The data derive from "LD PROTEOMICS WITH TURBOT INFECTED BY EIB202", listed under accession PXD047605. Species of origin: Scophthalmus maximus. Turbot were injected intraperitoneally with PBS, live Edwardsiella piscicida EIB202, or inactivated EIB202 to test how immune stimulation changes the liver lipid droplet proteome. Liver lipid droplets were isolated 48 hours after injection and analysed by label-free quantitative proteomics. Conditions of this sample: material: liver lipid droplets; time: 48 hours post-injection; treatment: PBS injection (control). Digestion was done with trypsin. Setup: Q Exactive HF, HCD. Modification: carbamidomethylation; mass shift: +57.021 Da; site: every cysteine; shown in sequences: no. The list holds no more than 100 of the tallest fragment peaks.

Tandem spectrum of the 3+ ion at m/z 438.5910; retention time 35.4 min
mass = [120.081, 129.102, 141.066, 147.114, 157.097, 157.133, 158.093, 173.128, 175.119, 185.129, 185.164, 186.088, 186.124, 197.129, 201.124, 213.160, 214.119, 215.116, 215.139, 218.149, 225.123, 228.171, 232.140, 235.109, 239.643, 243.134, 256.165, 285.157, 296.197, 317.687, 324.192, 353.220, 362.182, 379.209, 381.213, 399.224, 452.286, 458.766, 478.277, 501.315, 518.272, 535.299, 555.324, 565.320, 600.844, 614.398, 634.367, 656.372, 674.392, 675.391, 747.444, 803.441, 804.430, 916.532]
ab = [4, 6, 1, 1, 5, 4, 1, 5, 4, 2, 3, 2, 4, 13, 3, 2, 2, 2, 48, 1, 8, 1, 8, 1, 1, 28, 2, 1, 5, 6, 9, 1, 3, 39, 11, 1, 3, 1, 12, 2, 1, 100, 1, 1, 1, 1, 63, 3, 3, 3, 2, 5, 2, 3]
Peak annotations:
120.081 → F immonium
129.102 → y1-H2O
147.114 → y1
157.133 → a2
185.129 → b2
201.124 → y2-NH3
218.149 → y2
381.213 → b4-NH3
458.766 → y8++
555.324 → y5
565.320 → y10++
600.844 → y11++
656.372 → y6
803.441 → y7
916.532 → y8
Possible peptides:
* LANVLFTHSLAK (90%)
Mods: none
Chemical formula: C61H100N16O16
Monoisotopic mass: 1312.7503 Da
Error: +0.6 ppm
Observed mass: 1312.751 Da
Order not shown by the fragments: N3-V4, H8-L10
Likely interfering peptide: ELVGVFGR [z=2] - y1 175.119, y2 232.140, b2 243.134, y3 379.209, b4 399.224, y4 478.277, y5 535.299, y6 634.367